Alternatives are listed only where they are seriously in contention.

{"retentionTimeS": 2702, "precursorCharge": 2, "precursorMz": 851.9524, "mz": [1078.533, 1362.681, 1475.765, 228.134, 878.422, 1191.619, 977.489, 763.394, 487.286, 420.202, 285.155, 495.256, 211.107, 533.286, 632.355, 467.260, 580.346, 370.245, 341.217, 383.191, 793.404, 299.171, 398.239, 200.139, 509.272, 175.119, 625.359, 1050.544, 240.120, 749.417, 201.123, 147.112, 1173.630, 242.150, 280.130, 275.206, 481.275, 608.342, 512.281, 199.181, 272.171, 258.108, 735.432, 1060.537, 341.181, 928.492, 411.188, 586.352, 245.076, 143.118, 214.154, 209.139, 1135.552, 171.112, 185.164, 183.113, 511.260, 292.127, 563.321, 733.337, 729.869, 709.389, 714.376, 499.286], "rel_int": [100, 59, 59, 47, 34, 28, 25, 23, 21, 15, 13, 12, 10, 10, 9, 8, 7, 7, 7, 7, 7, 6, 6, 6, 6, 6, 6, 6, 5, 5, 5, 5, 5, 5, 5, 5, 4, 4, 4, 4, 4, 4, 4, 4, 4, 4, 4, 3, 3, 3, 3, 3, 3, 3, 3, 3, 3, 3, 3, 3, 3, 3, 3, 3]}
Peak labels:
- y1, 175.119
- y4, 420.202
- y5, 533.286
- y6, 632.355
- y7, 763.394
- y8, 878.422
- y9, 977.489
- y10, 1078.533
- y11, 1191.619
- y13, 1362.681
- y14, 1475.765
- b2, 228.134
- b3, 341.217
- b4, 398.239
- b5, 512.281
- b6, 625.359
- y14-NH3++, 729.869
- y15-H2O++, 793.404
- b2-NH3, 211.107
- b5-NH3, 495.256
- b6-NH3, 608.342
- b7-NH3, 709.389
- a2, 200.139
- a4, 370.245
- int(LG-CO), 143.118
- int(LG), 171.112
- int(TV-H2O), 183.113
- int(TV), 201.123
- int(QL-CO), 214.154
- int(QL), 242.150
- int(LGN), 285.155
- int(QLG), 299.171
Match: VQLGNITVDMVIGGMR
Estimated confidence: confident
PTMs: none; Precursor error: -0.2 ppm; Matched intensity: 77%; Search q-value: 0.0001; Precursor neutral mass: 1701.890 Da; Order not shown by the fragments: V1-Q2, G13-M15

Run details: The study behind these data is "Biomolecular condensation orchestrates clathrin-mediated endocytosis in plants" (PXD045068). Species: Arabidopsis thaliana. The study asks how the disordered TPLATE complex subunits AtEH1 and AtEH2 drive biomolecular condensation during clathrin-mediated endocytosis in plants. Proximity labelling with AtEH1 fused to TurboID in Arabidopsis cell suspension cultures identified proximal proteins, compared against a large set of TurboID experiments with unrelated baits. Recorded for this sample: strain: PSB-D; material: cell suspension culture. Digested with trypsin. Acquisition was done on Q Exactive.